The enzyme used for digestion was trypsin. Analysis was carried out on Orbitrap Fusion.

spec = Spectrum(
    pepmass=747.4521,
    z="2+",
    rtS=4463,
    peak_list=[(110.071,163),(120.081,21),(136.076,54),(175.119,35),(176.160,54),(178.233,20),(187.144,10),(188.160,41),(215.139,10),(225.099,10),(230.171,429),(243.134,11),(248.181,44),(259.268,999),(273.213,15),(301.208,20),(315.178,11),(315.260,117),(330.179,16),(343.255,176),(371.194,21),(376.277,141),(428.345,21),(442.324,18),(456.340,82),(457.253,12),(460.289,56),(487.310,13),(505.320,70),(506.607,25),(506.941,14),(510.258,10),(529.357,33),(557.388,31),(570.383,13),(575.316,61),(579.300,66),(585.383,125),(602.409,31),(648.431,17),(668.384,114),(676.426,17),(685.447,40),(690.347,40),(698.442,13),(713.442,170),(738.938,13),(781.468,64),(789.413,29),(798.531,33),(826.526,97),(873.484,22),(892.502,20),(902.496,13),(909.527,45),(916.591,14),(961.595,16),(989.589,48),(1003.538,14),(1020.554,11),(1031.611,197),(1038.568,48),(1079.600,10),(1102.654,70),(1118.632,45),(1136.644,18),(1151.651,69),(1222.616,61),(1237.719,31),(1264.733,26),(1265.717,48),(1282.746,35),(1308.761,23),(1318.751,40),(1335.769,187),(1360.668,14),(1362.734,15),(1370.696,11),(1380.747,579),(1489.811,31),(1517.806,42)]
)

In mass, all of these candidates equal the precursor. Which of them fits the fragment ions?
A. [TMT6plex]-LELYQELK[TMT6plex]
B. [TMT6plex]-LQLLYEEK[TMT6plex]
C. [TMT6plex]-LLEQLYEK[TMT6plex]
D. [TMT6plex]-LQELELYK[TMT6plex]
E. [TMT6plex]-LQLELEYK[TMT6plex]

C, i.e. [TMT6plex]-LLEQLYEK[TMT6plex].

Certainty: almost certain
Interpreted peaks: 376.277 (y1 +K[TMT6plex]), 505.320 (y2 +E), 668.384 (y3 +Y), 781.468 (y4 +L), 909.527 (y5 +Q), 1038.568 (y6 +E), 1151.651 (y7 +L), 343.255 (b1 +[TMT6plex]-L), 456.340 (b2 +L), 585.383 (b3 +E), 713.442 (b4 +Q), 826.526 (b5 +L), 989.589 (b6 +Y), 1118.632 (b7 +E), 487.310 (y2-H2O), 892.502 (y5-NH3), 1020.554 (y6-H2O), 315.260 (a1), 428.345 (a2), 557.388 (a3), 685.447 (a4), 798.531 (a5), 961.595 (a6), 738.938 (prec-NH3^2+), 371.194 (int. LEQ), 136.076 (imm Y), 230.171 (cleaved tag)